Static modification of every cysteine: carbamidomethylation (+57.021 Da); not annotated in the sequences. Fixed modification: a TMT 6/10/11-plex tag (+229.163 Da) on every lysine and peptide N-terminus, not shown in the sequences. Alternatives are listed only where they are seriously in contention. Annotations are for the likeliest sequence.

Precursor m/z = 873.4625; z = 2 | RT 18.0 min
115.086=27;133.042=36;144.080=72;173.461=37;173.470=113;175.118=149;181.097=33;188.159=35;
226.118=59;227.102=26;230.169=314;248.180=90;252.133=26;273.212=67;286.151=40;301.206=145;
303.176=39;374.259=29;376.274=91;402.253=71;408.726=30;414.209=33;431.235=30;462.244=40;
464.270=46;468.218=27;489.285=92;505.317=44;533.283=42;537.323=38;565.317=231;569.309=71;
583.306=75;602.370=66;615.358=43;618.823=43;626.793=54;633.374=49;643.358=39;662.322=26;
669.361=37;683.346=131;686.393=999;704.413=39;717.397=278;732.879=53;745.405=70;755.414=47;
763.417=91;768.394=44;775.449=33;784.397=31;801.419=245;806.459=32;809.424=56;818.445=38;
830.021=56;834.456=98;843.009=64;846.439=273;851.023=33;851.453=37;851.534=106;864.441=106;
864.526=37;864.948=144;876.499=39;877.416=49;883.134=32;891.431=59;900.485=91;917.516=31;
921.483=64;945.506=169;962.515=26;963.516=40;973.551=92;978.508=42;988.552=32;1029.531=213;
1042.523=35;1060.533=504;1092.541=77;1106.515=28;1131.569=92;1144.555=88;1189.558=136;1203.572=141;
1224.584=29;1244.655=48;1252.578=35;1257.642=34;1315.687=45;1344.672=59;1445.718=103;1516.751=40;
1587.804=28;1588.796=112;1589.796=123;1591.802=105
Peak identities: [(175.118, "y1"), (230.169, "whole tag"), (273.212, "a1"), (286.151, "y2-NH3"), (301.206, "b1"), (303.176, "y2"), (374.259, "a2"), (402.253, "b2"), (414.209, "y3-NH3"), (431.235, "y3"), (489.285, "b3"), (602.370, "b4"), (615.358, "y5"), (669.361, "y6-NH3"), (686.393, "y6"), (717.397, "b5"), (784.397, "y7-NH3"), (801.419, "y7"), (818.445, "a6"), (846.439, "b6"), (864.948, "parent-NH3(2+)"), (900.485, "y8"), (917.516, "a7"), (945.506, "b7"), (1029.531, "y9"), (1042.523, "b8-H2O"), (1060.533, "b8"), (1131.569, "b9"), (1144.555, "y10"), (1244.655, "b10"), (1257.642, "y11"), (1315.687, "b11"), (1344.672, "y12"), (1445.718, "y13")]
First choice: ATSLDEVN(deam)ALAQQR
Match confidence: 0.99
Formula: C70[13C]4H125N20[15N]O27 | Calculated monoisotopic mass: 1744.9158 Da | Error: -3.1 ppm | Matched intensity: 54% | Cleavages seen: 13 of 13 | Source protein: Acireductone dioxygenase (ADI1, G0S532) | Protein positions: 38-51 | Neutral mass: 1744.910 Da | Order taken from the database: none

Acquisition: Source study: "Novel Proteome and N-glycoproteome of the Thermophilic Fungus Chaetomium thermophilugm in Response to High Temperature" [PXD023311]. Species sampled: Thermochaetoides thermophila. Conditions of this sample: strain: CGMCC 3.17990; material: mycelium; medium: CCM medium; time: 3 days growth; temperature: 30, 50 and 55 °C mixed in one TMT set; fraction: 5. Digestion: trypsin. Acquisition details: instrument Q Exactive Plus, fragmentation HCD.